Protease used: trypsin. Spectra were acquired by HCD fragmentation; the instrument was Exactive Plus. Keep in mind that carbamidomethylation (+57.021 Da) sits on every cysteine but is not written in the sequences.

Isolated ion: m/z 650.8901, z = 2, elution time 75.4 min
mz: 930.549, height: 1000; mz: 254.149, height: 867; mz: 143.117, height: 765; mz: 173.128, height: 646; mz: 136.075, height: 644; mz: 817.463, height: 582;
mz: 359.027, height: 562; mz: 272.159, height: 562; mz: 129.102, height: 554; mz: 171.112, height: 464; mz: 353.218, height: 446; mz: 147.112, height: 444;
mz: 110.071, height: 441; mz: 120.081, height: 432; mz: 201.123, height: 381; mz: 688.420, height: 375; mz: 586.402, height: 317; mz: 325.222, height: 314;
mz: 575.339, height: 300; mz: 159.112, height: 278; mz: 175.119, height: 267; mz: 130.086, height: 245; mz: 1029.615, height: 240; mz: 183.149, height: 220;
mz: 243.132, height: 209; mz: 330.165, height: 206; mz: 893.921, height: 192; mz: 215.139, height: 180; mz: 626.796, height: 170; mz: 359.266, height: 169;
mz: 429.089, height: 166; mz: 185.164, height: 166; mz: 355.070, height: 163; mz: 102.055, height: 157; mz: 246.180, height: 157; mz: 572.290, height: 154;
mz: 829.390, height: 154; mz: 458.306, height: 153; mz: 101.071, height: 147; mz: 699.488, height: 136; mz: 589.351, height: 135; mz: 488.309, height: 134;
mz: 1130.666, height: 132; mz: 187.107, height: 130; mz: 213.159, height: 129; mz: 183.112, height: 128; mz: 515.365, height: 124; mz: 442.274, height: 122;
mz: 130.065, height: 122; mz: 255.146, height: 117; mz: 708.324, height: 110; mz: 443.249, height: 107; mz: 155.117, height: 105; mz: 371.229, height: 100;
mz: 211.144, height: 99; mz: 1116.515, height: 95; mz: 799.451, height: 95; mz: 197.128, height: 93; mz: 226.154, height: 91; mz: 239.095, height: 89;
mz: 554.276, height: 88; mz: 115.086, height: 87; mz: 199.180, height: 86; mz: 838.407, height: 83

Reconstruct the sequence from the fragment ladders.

For precursor m/z 650.8901 and charge 2+: neutral mass 1299.766 Da.

y ions in order from the C-terminus, measured from water plus a proton (19.018):
y1 147.112: +128.094 = K
y2 246.180: +99.068 = V
y3 359.266: +113.086 = L/I
y4 488.309: +129.043 = E
y5 575.339: +87.030 = S
y6 688.420: +113.081 = L/I
y7 817.463: +129.043 = E
y8 930.549: +113.086 = L/I
y9 1029.615: +99.066 = V
y10 1130.666: +101.051 = T
What is left from the last y ion to MH+: 170.11 = a gap that could be A + V, or G + L/I

b ladder from the N-terminus, baseline proton = 1.007:
b2 171.112: +170.105 = a gap that could be A + V, or G + L/I
b3 272.159: +101.047 = T
b4 371.229: +99.070 = V

Combined: <gap 170.105>TVLELSELVK. These steps give only the mass of each gap. L is written for L/I.

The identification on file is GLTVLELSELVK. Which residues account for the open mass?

170.105 Da is GL, whose residues add up to 170.106.
Peptide mass: 1299.765 Da (calculated).

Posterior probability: 99%
Interpreted peaks: {"147.112": "y1", "246.180": "y2", "359.266": "y3", "488.309": "y4", "575.339": "y5", "688.420": "y6", "817.463": "y7", "930.549": "y8", "1029.615": "y9", "1130.666": "y10", "171.112": "b2", "272.159": "b3", "371.229": "b4", "129.102": "y1-H2O", "130.086": "y1-NH3", "799.451": "y7-H2O", "254.149": "b3-H2O", "353.218": "b4-H2O", "143.117": "a2", "173.128": "TV-CO internal", "183.112": "TV-H2O internal", "185.164": "VL-CO internal", "197.128": "LT-H2O internal", "201.123": "TV internal", "213.159": "VL internal", "215.139": "LT internal", "243.132": "LE internal", "330.165": "ELS internal", "443.249": "TVLE internal", "102.055": "E immonium"}